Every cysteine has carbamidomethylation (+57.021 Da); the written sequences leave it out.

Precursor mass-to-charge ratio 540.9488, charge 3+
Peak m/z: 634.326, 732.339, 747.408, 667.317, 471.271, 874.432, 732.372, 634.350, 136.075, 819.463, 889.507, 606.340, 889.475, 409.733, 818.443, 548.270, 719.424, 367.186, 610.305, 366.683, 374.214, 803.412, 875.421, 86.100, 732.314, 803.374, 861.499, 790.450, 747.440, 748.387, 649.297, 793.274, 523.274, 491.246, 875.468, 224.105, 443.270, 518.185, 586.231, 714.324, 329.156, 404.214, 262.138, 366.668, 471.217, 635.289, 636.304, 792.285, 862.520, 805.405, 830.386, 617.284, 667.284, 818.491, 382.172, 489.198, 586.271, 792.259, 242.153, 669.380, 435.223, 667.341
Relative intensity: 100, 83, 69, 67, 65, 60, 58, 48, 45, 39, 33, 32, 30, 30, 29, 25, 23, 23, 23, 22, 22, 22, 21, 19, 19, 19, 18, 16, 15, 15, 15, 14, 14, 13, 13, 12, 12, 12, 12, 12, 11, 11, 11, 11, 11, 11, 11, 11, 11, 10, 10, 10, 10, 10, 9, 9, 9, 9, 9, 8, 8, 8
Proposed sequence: RSGVAYIAAPSGSAADK 99%
Monoisotopic mass: 1619.8267 Da
Precursor error: -1.3 ppm
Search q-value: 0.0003
Protein: Bifunctional purine biosynthesis protein ATIC (ATIC, P31939)
Precursor neutral mass: 1619.825 Da
Order not fixed by the main ion series: R1-A5, D16-K17
Marked peaks: 262.138 y2+, 404.214 y4+, 491.246 y5+, 548.270 y6+, 635.289 y7+, 732.339 y8+, 366.683 y8++, 803.374 y9+, 874.432 y10+, 471.271 b5+, 634.326 b6+, 747.408 b7+, 374.214 b7++, 818.443 b8+, 409.733 b8++, 889.475 b9+, 617.284 y7-H2O+, 443.270 a5+, 790.450 a8+, 471.217 int PSGSAA, 136.075 immonium Y

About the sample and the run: Species sampled: Homo sapiens. Sample conditions: strain: induced pluripotent stem cell line 606A1, passage 46; material: cell lysate. Peptides were produced with trypsin as the protease. Run on TripleTOF 5600.